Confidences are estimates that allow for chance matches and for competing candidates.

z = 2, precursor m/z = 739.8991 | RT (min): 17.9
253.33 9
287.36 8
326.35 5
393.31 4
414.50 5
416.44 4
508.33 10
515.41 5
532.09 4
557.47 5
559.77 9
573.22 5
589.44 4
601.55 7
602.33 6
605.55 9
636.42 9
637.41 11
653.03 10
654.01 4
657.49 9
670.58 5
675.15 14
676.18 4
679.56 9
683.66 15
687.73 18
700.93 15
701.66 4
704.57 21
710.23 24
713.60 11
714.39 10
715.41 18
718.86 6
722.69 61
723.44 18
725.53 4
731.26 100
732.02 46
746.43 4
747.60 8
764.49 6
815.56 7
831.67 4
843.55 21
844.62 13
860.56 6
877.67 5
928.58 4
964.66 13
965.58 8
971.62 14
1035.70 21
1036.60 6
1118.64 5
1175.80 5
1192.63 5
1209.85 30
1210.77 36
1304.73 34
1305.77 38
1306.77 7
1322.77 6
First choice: LRC(+71.04)ASIQKFGER - strong
Mods: propionamide on C3
Precursor error: +0.9 ppm
Matched intensity: 46%
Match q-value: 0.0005
Stretches of unproven order: none
Marked peaks:
253.33 9 b2-NH3
287.36 8 ?
326.35 5 ?
393.31 4 ?
414.50 5 ?
416.44 4 a3
508.33 10 y4
515.41 5 b4
532.09 4 ?
557.47 5 ?
559.77 9 ?
573.22 5 ?
589.44 4 ?
601.55 7 ?
602.33 6 ?
605.55 9 y10^2
636.42 9 y5
637.41 11 ?
653.03 10 b11^2
654.01 4 ?
657.49 9 ?
670.58 5 ?
675.15 14 ?
676.18 4 ?
679.56 9 ?
683.66 15 y11^2
687.73 18 ?
700.93 15 ?
701.66 4 ?
704.57 21 ?
710.23 24 ?
713.60 11 ?
714.39 10 ?
715.41 18 b6
718.86 6 ?
722.69 61 ?
723.44 18 ?
725.53 4 ?
731.26 100 p-H2O^2
732.02 46 ?
746.43 4 y6-H2O
747.60 8 ?
764.49 6 y6
815.56 7 a7
831.67 4 ?
843.55 21 b7
844.62 13 b7 isotope
860.56 6 y7-NH3
877.67 5 y7
928.58 4 ?
964.66 13 y8
965.58 8 y8 isotope
971.62 14 b8
1035.70 21 y9
1036.60 6 y9 isotope
1118.64 5 b9
1175.80 5 b10
1192.63 5 y10-NH3
1209.85 30 y10
1210.77 36 ?
1304.73 34 b11
1305.77 38 ?
1306.77 7 ?
1322.77 6 ?

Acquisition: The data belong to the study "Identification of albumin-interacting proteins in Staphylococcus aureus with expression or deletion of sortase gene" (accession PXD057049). Taxon: Staphylococcus aureus. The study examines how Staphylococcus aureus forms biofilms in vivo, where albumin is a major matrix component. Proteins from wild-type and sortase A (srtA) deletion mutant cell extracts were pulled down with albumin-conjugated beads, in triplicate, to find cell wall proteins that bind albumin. The sample: genotype: srtA deletion; treatment: albumin bait; extract: albumin pull-down. Protein cleavage by trypsin. Tandem mass spectra were obtained on LTQ Orbitrap Elite by means of CID fragmentation. Fragments were measured at unit resolution, so match them within 0.5 m/z.